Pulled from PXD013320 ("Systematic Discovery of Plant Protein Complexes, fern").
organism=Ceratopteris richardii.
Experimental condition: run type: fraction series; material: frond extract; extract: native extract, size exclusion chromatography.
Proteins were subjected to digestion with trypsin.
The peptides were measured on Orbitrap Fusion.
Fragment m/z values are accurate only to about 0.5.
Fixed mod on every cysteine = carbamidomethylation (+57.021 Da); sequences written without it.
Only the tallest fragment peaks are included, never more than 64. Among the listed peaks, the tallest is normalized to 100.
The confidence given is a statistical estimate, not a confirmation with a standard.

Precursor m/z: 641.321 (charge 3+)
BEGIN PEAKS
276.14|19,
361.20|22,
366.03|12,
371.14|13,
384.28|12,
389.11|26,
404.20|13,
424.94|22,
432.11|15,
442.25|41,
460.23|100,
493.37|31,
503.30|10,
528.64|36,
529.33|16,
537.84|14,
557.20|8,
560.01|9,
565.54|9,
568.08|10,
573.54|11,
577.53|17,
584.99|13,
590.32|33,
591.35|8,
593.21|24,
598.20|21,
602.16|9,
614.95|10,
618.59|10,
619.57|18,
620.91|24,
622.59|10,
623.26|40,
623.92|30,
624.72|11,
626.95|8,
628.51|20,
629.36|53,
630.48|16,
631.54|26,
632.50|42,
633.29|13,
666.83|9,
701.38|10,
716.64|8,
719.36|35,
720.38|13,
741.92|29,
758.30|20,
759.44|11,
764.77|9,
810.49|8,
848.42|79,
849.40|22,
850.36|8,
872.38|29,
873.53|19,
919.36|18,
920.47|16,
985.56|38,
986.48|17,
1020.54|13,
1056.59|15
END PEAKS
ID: EPIEHGINLAEESVQEK, high
Calculated mass: 1920.9429 Da | Bonds covered: 7 of 16 | Organism: Ceratopteris richardii | Precursor neutral mass: 1920.941 Da | Residues the ladder does not order: E1-L9, E16-K17
Ion assignments: y8++ (460.23), y7+ (848.42), y14+++ or b10-H2O++ (528.64), y6+ (719.36), y5+ (590.32), b9-H2O++ (493.37), y7++ (424.94), y7+ isotope (849.40), b7-H2O+ (758.30), y2+ (276.14), y8+ (919.36), b10++ (537.84), y3+ (404.20), y6+ isotope (720.38), b7-H2O+ isotope (759.44), y4+ (503.30), y6-H2O+ or b13-H2O++ (701.38), b12++ (666.83), y5+ isotope (591.35)